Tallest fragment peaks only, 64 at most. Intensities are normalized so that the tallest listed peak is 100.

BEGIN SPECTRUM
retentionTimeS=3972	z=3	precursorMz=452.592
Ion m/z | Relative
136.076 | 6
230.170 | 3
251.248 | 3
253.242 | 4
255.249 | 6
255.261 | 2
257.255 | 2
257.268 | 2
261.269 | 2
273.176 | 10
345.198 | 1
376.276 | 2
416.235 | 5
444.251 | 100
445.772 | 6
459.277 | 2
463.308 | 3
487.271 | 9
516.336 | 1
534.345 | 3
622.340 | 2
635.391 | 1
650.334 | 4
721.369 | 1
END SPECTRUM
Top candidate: [TMT6plex]-DAAYATASK[TMT6plex], near certain, 99%
PTMs: a TMT 6/10/11-plex tag on the N-terminus and a TMT 6/10/11-plex tag on K9 | Monoisotopic mass: 1354.7498 Da | Share of listed intensity explained: 24% | Precursor neutral mass: 1354.754 Da | Residues the ladder does not order: none
Fragment assignments: y1 = 376.276 | y2 = 463.308 | y3 = 534.345 | y4 = 635.391 | b1 = 345.198 | b2 = 416.235 | b3 = 487.271 | b4 = 650.334 | b5 = 721.369 | y3-18 = 516.336 | a3 = 459.277 | a4 = 622.340 | immonium Y = 136.076 | intact tag = 230.170

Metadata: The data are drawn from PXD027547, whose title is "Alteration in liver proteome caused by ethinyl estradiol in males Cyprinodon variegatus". In terms of species, the sample is from Cyprinodon variegatus. Experimental condition: run type: fraction series; material: liver; sex: male; TMT mix: 5 ethinyl estradiol 100 ng/L pools and 5 solvent control (DMSO) pools; time: 7 days exposure. Proteolysis: trypsin. Instrument = LTQ Orbitrap Elite.